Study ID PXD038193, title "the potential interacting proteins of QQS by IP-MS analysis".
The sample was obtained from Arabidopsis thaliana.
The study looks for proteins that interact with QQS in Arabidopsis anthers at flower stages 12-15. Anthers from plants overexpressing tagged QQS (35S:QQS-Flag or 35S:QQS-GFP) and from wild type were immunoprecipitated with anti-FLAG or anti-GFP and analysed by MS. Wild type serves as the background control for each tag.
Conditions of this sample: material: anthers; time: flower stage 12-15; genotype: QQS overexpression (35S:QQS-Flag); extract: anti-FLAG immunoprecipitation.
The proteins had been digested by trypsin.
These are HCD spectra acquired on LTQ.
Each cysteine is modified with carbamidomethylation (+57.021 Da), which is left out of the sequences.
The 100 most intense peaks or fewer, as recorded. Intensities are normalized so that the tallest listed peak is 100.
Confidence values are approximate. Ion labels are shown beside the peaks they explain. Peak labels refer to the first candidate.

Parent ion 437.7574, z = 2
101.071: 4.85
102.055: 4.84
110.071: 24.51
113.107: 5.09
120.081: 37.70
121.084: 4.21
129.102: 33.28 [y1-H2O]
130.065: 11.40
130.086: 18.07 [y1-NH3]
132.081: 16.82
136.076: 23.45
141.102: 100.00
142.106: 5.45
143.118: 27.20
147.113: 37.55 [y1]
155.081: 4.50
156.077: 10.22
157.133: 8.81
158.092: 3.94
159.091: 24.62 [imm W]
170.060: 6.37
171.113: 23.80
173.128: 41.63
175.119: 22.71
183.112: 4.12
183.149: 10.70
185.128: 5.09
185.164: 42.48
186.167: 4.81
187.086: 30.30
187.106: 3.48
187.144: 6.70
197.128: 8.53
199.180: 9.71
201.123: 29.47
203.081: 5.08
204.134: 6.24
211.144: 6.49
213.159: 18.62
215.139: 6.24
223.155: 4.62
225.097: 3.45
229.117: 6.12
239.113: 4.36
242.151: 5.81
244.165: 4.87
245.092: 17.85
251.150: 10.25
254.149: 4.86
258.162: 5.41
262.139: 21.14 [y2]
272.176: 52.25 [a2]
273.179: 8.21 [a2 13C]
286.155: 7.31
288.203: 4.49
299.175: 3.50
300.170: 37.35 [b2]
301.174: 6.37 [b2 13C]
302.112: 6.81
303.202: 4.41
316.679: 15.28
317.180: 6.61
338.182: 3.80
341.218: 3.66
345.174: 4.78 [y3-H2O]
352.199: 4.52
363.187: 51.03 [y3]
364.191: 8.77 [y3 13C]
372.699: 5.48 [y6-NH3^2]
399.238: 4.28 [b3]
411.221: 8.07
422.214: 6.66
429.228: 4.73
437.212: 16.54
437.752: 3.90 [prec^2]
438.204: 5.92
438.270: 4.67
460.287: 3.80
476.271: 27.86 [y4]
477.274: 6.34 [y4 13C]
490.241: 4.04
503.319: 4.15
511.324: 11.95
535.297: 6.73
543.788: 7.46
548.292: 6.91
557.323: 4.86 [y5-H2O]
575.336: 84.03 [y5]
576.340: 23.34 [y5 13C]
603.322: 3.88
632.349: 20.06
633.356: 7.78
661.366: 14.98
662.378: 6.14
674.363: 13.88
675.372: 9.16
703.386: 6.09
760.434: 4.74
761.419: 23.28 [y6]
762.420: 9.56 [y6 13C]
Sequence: LWVITDK 99%
Modified residues: none; Mass error: +4.8 ppm; Explained intensity: 36%; Bonds covered: 6 of 6; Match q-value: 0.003; Order taken from the database: none